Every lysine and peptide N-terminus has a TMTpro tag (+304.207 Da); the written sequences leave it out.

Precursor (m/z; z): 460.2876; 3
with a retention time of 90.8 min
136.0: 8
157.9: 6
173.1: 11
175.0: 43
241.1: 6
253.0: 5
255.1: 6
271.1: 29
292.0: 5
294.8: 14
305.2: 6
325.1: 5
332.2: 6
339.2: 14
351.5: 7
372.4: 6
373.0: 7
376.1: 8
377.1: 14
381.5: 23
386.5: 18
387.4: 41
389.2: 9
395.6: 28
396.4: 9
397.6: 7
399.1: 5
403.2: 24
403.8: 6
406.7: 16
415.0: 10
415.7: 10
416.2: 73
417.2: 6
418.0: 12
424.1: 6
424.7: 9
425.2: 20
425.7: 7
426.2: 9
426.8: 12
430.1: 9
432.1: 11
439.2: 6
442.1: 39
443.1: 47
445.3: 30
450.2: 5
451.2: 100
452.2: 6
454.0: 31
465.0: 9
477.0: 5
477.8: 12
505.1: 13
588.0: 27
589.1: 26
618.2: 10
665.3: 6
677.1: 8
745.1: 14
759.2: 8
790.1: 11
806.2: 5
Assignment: AIVNEPK (90%)
Mods: only the fixed ones
Chemical formula: C50[13C]14H109N11[15N]4O17
Monoisotopic mass: 1377.8477 Da
Error: -4.9 ppm
Matched intensity: 25%
Backbone bonds with an ion: 4 of 6
Assignments:
- y1, 451.2
- b5^2+, 416.2
- y4-H2O^2+, 387.4
- y3^2+, 339.2
- b6^2+, 465.0
- b1, 376.1
- y1 isotope, 452.2

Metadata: Origin (species): Bacillus phage SPO1. Sample details: material: phage-infected cell lysate; extract: soluble protein after heat treatment (PISA); multiplexed conditions: buffer control, 3′3′-cGAMP 200 µM, 3′3′-cGG 200 µM; heat gradient 48–58 °C. Peptides were generated by digestion with trypsin. Acquisition details: instrument Orbitrap Eclipse, fragmentation CID. MS2 resolution: low (0.5 m/z tolerance).